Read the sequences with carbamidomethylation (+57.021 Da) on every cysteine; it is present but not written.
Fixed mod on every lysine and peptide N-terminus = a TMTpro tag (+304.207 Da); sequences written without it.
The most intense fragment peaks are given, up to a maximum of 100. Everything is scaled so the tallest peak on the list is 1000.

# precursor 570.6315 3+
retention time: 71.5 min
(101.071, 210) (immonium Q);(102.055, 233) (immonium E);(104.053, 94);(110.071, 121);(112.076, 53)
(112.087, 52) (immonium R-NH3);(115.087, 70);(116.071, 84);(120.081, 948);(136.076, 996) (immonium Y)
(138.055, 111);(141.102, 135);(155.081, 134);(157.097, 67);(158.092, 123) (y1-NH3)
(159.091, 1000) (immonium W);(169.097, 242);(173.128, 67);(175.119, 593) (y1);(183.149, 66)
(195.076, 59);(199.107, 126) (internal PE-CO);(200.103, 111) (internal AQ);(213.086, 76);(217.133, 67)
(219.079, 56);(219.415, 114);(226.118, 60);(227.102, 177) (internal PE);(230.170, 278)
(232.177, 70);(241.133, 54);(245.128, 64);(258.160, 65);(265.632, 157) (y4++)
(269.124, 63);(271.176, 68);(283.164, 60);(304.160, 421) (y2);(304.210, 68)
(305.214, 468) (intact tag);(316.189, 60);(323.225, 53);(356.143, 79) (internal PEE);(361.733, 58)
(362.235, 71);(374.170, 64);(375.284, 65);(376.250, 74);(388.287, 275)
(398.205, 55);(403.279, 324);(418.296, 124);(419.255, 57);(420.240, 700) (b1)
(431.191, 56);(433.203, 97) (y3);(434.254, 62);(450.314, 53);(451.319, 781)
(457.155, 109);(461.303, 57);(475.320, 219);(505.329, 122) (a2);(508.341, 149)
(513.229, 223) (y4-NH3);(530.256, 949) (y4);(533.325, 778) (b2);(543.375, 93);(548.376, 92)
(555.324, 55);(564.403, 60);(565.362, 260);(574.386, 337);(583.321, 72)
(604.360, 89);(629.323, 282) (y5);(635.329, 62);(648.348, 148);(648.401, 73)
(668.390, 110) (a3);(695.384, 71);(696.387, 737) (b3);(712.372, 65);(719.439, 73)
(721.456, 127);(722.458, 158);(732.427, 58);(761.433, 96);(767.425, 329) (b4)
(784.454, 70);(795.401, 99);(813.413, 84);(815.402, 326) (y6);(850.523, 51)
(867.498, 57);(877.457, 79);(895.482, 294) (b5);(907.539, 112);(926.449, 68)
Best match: DIYAQWVPEER
Probability: 0.99
Chemical formula: C72[13C]7H117N17[15N]2O23; Theoretical neutral mass: 1708.8745 Da; Intensity explained: 52%; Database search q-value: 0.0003; Observed mass: 1708.873 Da

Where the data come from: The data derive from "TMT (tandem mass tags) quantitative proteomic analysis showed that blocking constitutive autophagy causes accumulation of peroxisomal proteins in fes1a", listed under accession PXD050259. The biological source of the sample is Arabidopsis thaliana. Experimental condition: material: seedlings; medium: MS solid medium. Digested with trypsin. Measured on Q Exactive HF (HCD).